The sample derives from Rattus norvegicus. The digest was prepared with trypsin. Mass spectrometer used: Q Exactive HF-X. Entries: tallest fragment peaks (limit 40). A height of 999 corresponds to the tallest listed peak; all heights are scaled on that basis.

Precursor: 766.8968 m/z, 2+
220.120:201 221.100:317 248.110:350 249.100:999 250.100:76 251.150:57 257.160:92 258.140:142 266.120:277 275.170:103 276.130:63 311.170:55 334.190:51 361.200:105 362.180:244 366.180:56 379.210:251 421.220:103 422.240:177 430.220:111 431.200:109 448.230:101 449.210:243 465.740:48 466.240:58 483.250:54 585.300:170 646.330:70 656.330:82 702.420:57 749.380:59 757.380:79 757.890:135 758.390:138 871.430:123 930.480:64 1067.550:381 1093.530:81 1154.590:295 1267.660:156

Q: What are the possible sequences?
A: QHLSPVNTAYFQK (near certain, 99%)

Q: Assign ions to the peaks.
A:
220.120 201 ?
221.100 317 ?
248.110 350 b2-H2O
249.100 999 b2-NH3
250.100 76 ?
251.150 57 internal HL
257.160 92 y2-H2O
258.140 142 y2-NH3
266.120 277 b2
275.170 103 y2
276.130 63 ?
311.170 55 internal PVN
334.190 51 ?
361.200 105 b3-H2O
362.180 244 b3-NH3
366.180 56 ?
379.210 251 b3
421.220 103 ?
422.240 177 y3
430.220 111 b8-H2O++
431.200 109 ?
448.230 101 b4-H2O
449.210 243 b4-NH3
465.740 48 b9-H2O++
466.240 58 b4
483.250 54 ?
585.300 170 y4
646.330 70 ?
656.330 82 y5
702.420 57 ?
749.380 59 ?
757.380 79 y6
757.890 135 precursor-H2O++
758.390 138 precursor-NH3++
871.430 123 y7
930.480 64 b9-H2O
1067.550 381 y9
1093.530 81 b10-H2O
1154.590 295 y10
1267.660 156 y11

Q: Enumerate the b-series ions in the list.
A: b2, b3 and b4.

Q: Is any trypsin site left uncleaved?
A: No missed sites.